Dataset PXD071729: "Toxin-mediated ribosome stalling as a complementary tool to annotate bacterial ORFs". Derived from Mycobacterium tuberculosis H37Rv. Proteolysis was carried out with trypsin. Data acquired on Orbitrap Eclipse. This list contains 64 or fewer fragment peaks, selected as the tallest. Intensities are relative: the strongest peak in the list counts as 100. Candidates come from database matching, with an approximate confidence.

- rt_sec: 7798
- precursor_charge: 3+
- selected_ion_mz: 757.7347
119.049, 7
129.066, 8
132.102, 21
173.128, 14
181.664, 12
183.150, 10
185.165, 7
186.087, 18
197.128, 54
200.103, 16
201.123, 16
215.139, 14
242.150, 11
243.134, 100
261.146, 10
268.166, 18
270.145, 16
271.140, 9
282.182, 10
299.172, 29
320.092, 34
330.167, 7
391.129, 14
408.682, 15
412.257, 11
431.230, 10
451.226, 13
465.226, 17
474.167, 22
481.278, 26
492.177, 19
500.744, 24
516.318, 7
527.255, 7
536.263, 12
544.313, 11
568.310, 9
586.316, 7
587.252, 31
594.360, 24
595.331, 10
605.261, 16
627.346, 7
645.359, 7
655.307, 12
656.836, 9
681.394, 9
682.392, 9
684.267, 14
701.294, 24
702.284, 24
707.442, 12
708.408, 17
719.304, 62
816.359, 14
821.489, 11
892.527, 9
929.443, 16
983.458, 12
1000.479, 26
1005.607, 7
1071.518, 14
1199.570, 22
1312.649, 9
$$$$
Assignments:
132.102 → y1
261.146 → y2
320.092 → b3
391.129 → b4
492.177 → b5
605.261 → b6
719.304 → b7
816.359 → b8
929.443 → b9
1000.479 → b10
1071.518 → b11
1199.570 → b12
1312.649 → b13
243.134 → y2-H2O
474.167 → b5-H2O
587.252 → b6-H2O
655.307 → b7-CH4SO
701.294 → b7-H2O
702.284 → b7-NH3
983.458 → b10-NH3
173.128 → int LS-CO
186.087 → int GQ
197.128 → int TL-H2O
200.103 → int AQ
201.123 → int LS
215.139 → int TL
242.150 → int QI
271.140 → int AAQ
282.182 → int PLA
299.172 → int IGQ
330.167 → int SLE
412.257 → int QIIG
481.278 → int PLAAQ
594.360 → int PLAAQI
Peptide: DGM[Oxidation]ATLNPLAAQIIGQLSSLEI [99%]
Formula: C98H167N25O34S; Calculated mass: 2270.1828 Da; Precursor mass error: -0.2 ppm; Bonds covered: 13 of 21; Protein: MoaB/Mog domain-containing protein (moaB2, O53897); Location: 160-181; Species: Mycobacterium tuberculosis; Neutral mass: 2270.182 Da